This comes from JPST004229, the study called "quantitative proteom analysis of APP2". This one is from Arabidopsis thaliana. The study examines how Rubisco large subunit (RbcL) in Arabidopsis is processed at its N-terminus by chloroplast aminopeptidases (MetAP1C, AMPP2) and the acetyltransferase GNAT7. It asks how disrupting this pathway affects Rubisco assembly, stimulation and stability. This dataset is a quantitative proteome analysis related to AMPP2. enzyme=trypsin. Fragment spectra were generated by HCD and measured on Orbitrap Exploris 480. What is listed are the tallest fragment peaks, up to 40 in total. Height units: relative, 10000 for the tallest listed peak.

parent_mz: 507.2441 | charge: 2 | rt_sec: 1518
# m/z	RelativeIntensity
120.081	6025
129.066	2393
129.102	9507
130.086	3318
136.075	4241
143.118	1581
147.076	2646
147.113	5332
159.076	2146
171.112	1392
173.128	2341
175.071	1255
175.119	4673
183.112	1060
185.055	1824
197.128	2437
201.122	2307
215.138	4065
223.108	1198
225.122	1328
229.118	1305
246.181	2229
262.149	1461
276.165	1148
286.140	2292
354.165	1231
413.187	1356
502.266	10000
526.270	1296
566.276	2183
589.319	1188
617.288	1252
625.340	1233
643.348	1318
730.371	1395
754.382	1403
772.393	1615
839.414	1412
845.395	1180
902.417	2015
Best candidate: SSSYDLDVK - high
PTMs: none
Molecular formula: C43H68N10O18
Error: +2.3 ppm
Intensity explained: 31%
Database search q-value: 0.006
Observed mass: 1012.474 Da
Interpreted peaks: y1-H2O = 129.102; y1 = 147.113; imm(Y) = 136.075; y1-NH3 = 130.086; a2 = 147.076; y2 = 246.181; y7 = 839.414; b2 = 175.071; y5 = 589.319